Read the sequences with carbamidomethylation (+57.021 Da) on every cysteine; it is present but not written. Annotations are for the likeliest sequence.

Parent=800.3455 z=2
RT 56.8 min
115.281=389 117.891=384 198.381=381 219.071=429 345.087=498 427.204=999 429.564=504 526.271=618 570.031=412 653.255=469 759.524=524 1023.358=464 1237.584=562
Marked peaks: {"345.087": "b3-H2O", "427.204": "y3", "526.271": "y4", "1237.584": "y12"}
Interpretation: DSCQGDSGGPLVHDR (prob. 0.60); none of these (prob. 0.40)

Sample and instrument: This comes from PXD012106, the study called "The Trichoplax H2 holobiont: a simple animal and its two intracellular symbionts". Origin (species): Trichoplax sp. H2. Proteins were cut into peptides with trypsin. Fragmentation: HCD; instrument: Q Exactive.